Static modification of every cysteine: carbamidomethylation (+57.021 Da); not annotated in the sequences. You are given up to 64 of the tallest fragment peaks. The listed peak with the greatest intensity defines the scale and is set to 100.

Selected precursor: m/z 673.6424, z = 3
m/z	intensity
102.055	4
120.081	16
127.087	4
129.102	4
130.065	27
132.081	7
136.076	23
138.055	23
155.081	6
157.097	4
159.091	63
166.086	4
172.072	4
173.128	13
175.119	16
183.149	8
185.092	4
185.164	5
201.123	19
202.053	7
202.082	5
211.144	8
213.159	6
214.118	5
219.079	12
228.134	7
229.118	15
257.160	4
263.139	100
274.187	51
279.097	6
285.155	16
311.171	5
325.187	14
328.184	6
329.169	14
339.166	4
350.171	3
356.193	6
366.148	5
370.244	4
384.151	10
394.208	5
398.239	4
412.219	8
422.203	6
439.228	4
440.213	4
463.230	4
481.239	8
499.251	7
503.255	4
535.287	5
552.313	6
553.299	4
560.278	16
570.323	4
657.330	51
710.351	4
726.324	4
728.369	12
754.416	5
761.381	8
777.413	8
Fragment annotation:
m/z 175.119: y1
m/z 274.187: y2
m/z 503.255: y5
m/z 560.278: y6
m/z 657.330: y7
m/z 329.169: y7^2
m/z 728.369: y8
m/z 219.079: b2
m/z 366.148: b3
m/z 726.324: b7
m/z 257.160: y2-NH3
m/z 710.351: y8-H2O
m/z 155.081: b2-CH4SO
m/z 129.102: GV-CO internal
m/z 157.097: GV internal
m/z 172.072: GGG internal
m/z 214.118: GGV internal
m/z 263.139: VY internal
m/z 279.097: YD internal
m/z 384.151: PGGGD internal
m/z 120.081: imm(F)
m/z 136.076: imm(Y)
m/z 159.091: imm(W)
Call: AM[Oxidation]FFGGVYDTWAPGGGDVR
Conf.: 0.99
Not ruled out: -
Mods: oxidation on M2 | Formula: C92H127N23O27S | Error: +3.0 ppm | Measured neutral mass: 2017.905 Da | Order not shown by the fragments: A1-M2, F4-V7, Y8-W11, G15-D17

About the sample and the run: The analysed material came from Synechococcus elongatus PCC 7942 = FACHB-805. Isolated thylakoid membranes digested in-solution with trypsin (Rapigest, ammonium bicarbonate), C18 StageTip desalting; nanoLC-MS/MS on a Q Exactive in data-dependent top-10 mode; label-free quantification in Progenesis QI. The sample: strain: PCC 7942; material: isolated thylakoid membranes; genotype: wild type; medium: BG11; treatment: growth light (40 µmol photons m-2 s-1); time: 14 days. Enzymatic digestion was performed using trypsin. These spectra were measured on Q Exactive.